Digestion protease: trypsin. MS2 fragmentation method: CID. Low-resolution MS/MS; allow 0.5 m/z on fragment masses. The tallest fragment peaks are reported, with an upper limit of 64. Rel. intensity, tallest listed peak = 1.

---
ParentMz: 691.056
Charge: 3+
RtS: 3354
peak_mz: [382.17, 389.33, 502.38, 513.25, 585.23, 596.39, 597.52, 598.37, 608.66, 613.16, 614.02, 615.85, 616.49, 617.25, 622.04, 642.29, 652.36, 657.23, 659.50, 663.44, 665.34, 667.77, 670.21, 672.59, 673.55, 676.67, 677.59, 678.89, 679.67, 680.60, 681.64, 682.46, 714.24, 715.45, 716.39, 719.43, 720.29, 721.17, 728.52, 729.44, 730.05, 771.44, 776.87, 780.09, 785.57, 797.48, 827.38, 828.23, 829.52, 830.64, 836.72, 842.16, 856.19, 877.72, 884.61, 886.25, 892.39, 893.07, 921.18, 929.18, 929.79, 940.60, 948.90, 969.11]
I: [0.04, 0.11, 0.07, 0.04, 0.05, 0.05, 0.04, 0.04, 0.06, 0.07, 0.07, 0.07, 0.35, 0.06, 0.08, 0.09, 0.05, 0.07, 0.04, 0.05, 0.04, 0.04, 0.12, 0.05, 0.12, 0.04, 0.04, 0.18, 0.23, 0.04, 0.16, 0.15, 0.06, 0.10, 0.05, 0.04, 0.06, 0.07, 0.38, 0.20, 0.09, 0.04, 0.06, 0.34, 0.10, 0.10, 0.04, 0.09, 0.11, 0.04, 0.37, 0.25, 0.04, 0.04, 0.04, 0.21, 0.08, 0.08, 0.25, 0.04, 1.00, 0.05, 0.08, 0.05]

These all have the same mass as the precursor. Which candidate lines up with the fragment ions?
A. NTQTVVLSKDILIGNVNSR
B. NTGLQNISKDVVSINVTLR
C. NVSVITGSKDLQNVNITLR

Pick C, NVSVITGSKDLQNVNITLR.

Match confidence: 0.99
Assigned peaks: [(389.33, "y3"), (502.38, "y4"), (616.49, "y5"), (715.45, "y6"), (829.52, "y7"), (780.09, "y14++"), (836.72, "y15++"), (886.25, "y16++"), (929.79, "y17++"), (513.25, "b5"), (678.89, "b13++"), (728.52, "b14++"), (785.57, "b15++"), (842.16, "b16++"), (892.39, "b17++"), (596.39, "b6-H2O"), (716.39, "y6 13C"), (830.64, "y7 13C")]